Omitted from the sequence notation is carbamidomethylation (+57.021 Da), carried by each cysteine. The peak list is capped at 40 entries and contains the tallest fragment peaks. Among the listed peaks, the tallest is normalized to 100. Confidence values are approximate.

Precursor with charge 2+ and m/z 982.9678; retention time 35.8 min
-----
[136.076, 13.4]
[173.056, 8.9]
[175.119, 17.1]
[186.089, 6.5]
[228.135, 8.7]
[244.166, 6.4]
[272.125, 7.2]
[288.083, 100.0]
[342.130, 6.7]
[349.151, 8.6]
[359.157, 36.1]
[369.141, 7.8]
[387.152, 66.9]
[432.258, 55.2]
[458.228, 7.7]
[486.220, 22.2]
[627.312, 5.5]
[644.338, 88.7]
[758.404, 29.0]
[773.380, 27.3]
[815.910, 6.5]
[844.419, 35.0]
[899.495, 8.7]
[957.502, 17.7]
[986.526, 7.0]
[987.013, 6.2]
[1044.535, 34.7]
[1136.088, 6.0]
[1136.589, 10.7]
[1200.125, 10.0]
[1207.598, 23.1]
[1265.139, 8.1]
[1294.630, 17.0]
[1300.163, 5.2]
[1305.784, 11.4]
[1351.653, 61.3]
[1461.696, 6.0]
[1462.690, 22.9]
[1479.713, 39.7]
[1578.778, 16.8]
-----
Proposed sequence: DGDVVQGSYSLAEPDGSIR 0.99
Modified residues: none; Molecular formula: C82H129N23O33; Calculated mass: 1963.9123 Da; Mass error: +4.4 ppm; Explained intensity: 86%; Stretches of unproven order: D1-G2, P14-D15, G16-I18
What each peak is:
ion	m/z
y1	175.119
y4	432.258
y6	644.338
y7	773.380
y8	844.419
y9	957.502
y10	1044.535
y11	1207.598
y12	1294.630
y13	1351.653
y14	1479.713
y15	1578.778
b2	173.056
b3	288.083
b4	387.152
b5	486.220
y6-NH3	627.312
y14-H2O	1461.696
y14-NH3	1462.690
b4-H2O	369.141
a4	359.157
a5	458.228
int. QG	186.089
int. VQ	228.135
int. GDV	272.125
int. EPD	342.130
Imm-Y	136.076

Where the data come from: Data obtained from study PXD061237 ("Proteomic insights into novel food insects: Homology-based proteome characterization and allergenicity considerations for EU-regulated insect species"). Sample conditions: material: dried whole insect powder. The proteins had been digested by trypsin. The mass spectrometer used for acquisition was Q Exactive HF.